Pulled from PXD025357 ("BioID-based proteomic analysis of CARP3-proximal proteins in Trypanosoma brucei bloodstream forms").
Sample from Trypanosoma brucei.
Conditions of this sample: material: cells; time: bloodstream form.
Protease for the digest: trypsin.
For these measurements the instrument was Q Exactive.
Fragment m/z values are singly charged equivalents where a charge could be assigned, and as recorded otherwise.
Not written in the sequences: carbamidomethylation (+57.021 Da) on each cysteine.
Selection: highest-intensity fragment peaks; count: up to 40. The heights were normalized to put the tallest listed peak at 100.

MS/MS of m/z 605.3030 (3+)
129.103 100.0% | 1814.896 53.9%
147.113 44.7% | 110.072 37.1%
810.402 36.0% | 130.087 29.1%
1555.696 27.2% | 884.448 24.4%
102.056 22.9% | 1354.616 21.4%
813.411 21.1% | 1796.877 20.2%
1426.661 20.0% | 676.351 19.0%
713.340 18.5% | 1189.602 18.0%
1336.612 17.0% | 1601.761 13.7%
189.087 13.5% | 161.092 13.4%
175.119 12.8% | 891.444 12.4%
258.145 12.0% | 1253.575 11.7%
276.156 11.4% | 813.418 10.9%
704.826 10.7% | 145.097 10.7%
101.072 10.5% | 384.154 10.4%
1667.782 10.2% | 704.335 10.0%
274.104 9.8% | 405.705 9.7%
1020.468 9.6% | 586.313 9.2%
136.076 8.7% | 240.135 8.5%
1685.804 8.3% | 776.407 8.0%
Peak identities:
mz,ion
147.113,y1 +K
276.156,y2 +E
676.351,y6
813.411,y7 +H
884.448,y8 +A
1685.804,y15
1253.575,b11
1354.616,b12 +T
713.340,b13²⁺ +A
1667.782,b15 +LE
129.103,y1-H2O
130.087,y1-NH3
258.145,y2-H2O
1555.696,y14-NH3
1336.612,b12-H2O
704.335,b13-H2O²⁺
704.826,b13-NH3²⁺
161.092,internal TS-CO
189.087,internal TS
101.072,imm Q
102.056,imm E
110.072,imm H
Candidate sequences:
1. KLQENTSEAHDTALEK, confident, 99%
Modifications: none
Molecular formula: C75H124N22O30
Theoretical neutral mass: 1812.8854 Da
Precursor mass error: +1.0 ppm
Matched intensity: 64%
Backbone bonds with an ion: 9 of 15
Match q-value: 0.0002
From protein: Dynein regulatory complex subunit 2 (Tb11.02.5150, Q384U1)
Location: 191-206
Taxon: Trypanosoma brucei
Neutral mass: 1812.887 Da
Order taken from the database: L2-E8